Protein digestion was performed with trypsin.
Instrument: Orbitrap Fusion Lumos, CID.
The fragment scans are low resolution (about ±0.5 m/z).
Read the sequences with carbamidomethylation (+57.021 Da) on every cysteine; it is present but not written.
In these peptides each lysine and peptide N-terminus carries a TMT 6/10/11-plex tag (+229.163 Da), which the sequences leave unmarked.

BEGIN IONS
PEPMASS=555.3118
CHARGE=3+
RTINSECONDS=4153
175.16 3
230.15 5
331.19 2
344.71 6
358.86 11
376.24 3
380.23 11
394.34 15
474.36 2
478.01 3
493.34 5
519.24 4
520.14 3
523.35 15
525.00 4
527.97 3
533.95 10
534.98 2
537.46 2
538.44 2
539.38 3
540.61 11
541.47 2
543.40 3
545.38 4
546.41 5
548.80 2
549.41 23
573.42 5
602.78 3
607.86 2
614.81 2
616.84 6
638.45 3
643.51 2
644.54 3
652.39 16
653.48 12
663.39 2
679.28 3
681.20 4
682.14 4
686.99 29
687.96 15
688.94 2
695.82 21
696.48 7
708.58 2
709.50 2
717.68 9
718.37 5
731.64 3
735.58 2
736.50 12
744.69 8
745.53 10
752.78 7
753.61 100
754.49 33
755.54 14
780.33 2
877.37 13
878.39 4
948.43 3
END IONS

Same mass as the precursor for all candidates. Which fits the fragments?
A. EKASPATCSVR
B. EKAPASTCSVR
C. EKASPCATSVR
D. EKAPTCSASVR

D
Tally of matched b and y ions: 10 for A, 13 for B, 10 for C and 16 for D.

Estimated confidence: firm, 99%
Ion assignments:
- 686.99: b9-18(2+)
- 549.41: precursor-18(3+)
- 695.82: b9(2+)
- 652.39: b8(2+)
- 394.34: b3(2+)
- 877.37: y8
- 736.50: b10-18(2+)
- 358.86: b2(2+)
- 745.53: b10(2+)
- 616.84: b7(2+)
- 493.34: b5(2+)
- 573.42: b6(2+)
- 878.39: y8+i
- 519.24: y5
- 175.16: y1
- 948.43: y9
- 679.28: y6
- 780.33: y7